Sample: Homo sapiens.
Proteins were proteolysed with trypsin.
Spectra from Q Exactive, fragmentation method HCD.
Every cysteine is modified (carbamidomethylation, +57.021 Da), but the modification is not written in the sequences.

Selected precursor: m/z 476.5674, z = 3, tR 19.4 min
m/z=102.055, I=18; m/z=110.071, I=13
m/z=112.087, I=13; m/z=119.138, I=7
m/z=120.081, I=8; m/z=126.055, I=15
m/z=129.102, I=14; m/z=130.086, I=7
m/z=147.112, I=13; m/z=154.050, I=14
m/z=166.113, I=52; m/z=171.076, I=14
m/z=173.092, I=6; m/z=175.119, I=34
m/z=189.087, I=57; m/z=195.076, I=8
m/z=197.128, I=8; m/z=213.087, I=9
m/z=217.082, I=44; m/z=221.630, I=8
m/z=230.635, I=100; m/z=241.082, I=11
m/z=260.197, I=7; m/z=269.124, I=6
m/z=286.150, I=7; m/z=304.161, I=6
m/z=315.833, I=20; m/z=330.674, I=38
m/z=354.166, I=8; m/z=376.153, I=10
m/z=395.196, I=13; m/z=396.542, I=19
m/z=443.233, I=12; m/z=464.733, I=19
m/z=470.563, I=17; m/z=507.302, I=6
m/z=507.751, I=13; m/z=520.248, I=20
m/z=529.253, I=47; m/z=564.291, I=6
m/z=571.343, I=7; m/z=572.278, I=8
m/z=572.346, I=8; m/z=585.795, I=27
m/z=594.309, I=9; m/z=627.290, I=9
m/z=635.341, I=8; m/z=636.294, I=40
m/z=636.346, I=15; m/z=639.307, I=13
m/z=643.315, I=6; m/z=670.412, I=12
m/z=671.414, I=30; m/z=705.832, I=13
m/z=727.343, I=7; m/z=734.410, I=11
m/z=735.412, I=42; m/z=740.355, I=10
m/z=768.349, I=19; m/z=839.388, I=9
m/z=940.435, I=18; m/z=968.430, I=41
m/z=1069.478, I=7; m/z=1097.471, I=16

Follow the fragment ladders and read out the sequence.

A neutral mass of 1426.680 Da follows from the precursor at m/z 476.5674 with charge 3+.

b ladder, starting at 1.007 for a proton, read from the N-terminus:
b ion 241.082: +240.075 = an open gap
b ion 354.166: +113.084 = L/I
b ion 639.307: +285.141 = possibly E + R, or V + W (order not shown)
b ion 768.349: +129.042 = E
b ion 839.388: +71.039 = A
b ion 968.430: +129.042 = E
b ion 1097.471: +129.041 = E
End of the b ladder to MH+ - H2O: 312.21 = perhaps R + R

Partial sequence: [gap 240.075]L[gap 285.141]EAEE[gap 312.21]. L stands for leucine or isoleucine, which have the same mass.

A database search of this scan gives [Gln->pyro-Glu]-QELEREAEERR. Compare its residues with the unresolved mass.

[Gln->pyro-Glu]-QE accounts for the 240.075 gap (calc. 240.075).
ER accounts for the 285.141 gap (calc. 285.144).
RR accounts for the 312.21 gap (calc. 312.202).
Total: 1426.680 Da calculated, 1426.680 Da from the precursor.

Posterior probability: 99%
Peaks accounted for: y1 (175.119), y2(2+) (166.113), y3(2+) (230.635), y5(2+) (330.674), y6(2+) (395.196), y9(2+) (594.309), y9(3+) (396.542), b2 (241.082), b3 (354.166), b5 (639.307), b6 (768.349), b7 (839.388), b8 (968.430), b9 (1097.471), b10(2+) (627.290), y3-17 (443.233), y3-18(2+) (221.630), y4-17 (572.278), y4-18(2+) (286.150), y5-17 (643.315), y7-17(2+) (464.733), y8-17(2+) (529.253), y9-17(2+) (585.795), a2 (213.087), a6 (740.355), a8 (940.435), a9 (1069.478), p-18(3+) (470.563), Imm-E (102.055), Imm-R-17 (112.087)